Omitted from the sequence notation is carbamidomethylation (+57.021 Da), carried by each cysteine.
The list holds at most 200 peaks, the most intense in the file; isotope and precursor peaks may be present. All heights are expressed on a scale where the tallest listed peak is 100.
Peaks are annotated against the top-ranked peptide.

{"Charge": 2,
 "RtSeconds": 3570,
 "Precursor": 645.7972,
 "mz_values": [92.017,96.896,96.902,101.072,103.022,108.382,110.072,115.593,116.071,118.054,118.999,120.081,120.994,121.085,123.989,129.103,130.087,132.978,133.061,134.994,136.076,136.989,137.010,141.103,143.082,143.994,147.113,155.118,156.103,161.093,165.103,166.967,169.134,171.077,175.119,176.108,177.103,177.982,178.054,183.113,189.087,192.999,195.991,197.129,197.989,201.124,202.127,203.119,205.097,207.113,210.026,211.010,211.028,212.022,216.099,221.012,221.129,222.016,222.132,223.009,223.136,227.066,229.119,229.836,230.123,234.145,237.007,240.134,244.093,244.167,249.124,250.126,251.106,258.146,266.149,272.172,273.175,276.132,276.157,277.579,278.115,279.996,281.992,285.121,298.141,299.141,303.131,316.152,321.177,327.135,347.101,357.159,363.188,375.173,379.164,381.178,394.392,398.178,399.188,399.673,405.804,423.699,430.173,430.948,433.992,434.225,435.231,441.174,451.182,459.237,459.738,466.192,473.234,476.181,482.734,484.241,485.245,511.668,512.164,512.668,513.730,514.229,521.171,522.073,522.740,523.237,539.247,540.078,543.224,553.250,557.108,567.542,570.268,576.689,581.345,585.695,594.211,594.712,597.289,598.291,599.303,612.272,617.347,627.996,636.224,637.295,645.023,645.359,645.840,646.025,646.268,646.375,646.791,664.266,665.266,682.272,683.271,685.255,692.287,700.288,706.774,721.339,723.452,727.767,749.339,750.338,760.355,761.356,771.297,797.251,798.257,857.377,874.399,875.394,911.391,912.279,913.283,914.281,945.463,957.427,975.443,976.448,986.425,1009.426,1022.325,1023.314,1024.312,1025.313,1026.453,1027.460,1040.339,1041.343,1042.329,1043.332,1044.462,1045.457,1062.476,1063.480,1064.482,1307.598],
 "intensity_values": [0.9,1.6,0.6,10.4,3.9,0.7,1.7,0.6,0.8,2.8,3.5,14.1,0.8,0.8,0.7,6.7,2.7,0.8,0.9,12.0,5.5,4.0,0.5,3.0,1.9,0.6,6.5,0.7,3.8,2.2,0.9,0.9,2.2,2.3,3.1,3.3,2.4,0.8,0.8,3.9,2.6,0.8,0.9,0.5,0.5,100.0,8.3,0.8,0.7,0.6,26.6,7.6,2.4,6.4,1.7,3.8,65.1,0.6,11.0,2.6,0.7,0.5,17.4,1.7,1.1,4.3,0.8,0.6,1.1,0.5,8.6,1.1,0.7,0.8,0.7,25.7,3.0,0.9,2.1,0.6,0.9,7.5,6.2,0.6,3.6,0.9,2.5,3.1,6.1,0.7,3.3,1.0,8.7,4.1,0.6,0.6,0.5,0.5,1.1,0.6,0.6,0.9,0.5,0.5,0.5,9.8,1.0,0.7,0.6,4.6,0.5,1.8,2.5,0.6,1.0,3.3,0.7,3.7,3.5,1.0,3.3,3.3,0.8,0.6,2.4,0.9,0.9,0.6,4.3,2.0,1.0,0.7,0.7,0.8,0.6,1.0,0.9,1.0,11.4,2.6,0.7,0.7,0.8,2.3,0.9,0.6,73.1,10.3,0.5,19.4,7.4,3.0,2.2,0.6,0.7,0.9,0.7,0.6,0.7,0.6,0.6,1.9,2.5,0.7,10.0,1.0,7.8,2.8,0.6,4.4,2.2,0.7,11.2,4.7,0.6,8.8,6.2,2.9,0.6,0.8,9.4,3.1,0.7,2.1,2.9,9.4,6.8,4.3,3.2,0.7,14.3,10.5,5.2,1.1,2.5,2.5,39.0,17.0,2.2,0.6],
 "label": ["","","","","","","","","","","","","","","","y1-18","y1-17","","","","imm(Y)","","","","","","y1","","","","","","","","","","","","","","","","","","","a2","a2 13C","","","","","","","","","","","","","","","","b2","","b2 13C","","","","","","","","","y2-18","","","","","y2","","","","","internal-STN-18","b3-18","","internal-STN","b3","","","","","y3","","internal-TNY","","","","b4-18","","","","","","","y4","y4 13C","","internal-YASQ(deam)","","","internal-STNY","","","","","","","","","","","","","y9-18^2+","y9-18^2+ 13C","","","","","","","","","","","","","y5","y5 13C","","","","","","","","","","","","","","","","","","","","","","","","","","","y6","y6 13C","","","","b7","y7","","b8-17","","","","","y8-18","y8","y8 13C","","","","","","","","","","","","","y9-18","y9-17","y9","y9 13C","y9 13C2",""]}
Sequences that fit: {"DISTNYYASQ(deam)K": "99%"}
Chemical formula: C56H83N13O22; Precursor mass error: +1.8 ppm; Matched intensity: 34%; Bonds covered: 9 of 10; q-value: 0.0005; From protein: Endoplasmin (Hsp90b1, P08113); Position in protein: 672-682; Organism: Mus musculus; Order not fixed by the main ion series: D1-I2

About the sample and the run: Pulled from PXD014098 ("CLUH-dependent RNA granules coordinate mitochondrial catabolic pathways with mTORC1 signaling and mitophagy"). Origin (species): Mus musculus. The study asks how the mRNA-binding protein CLUH organises mitochondrial metabolism in liver cells in response to nutrients. Label-free proteomics compared primary hepatocytes from liver-specific Cluh knockout mice and wild-type littermates, under basal glucose-rich medium and after 2 h of HBSS starvation. Conditions of this sample: material: primary hepatocytes; genotype: liver-specific Cluh knockout. Cleaved with trypsin. For these measurements the instrument was Q Exactive and fragmentation was done by HCD.